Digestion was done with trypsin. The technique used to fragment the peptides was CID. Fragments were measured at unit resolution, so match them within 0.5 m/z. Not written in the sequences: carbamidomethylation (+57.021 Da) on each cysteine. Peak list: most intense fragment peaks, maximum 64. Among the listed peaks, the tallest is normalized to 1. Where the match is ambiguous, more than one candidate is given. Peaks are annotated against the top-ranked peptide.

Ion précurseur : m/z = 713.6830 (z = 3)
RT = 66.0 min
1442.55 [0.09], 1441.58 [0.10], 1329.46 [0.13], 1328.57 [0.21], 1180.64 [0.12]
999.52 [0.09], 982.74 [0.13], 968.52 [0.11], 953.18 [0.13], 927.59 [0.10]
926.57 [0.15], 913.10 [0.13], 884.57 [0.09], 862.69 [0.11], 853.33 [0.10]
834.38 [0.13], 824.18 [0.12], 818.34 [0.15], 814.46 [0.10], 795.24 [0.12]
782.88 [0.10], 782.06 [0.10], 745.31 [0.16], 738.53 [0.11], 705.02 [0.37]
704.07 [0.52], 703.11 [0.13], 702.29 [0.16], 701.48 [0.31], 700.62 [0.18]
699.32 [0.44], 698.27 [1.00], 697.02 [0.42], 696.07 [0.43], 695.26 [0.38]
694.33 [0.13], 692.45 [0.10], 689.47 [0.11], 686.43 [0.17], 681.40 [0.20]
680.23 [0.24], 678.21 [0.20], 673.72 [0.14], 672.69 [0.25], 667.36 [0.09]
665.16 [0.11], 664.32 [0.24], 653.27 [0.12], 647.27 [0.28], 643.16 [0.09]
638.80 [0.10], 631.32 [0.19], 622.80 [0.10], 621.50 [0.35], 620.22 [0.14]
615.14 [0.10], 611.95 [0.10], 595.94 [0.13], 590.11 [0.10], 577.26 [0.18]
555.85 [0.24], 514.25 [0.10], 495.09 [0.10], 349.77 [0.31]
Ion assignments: 698.27 -> y6 | 349.77 -> y6++ | 514.25 -> y9++ +TDI | 595.94 -> y10++ +Y | 653.27 -> y11++ +D | 738.53 -> y13++ +GL | 782.06 -> y14++ +S | 577.26 -> b6 | 664.32 -> b7 +S | 834.38 -> b9 +GL | 1328.57 -> b13 | 1441.58 -> b14 +I | 862.69 -> b17++ +PNA | 953.18 -> y18-H2O++ | 853.33 -> y16++ or b17-H2O++ | 665.16 -> b7 iso1 | 699.32 -> y6 iso1 | 1329.46 -> b13 iso1 | 1442.55 -> b14 iso1
Best candidate: SEAFAASGLDYTDIPNAQIR
Estimated confidence: probable
Formula: C93H143N25O33 | Calculated monoisotopic mass: 2138.0280 Da | Precursor mass error: -0.4 ppm | Explained intensity: 32% | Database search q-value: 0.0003 | Order not shown by the fragments: S1-A6, G8-L9, T12-D13, P15-A17, Q18-R20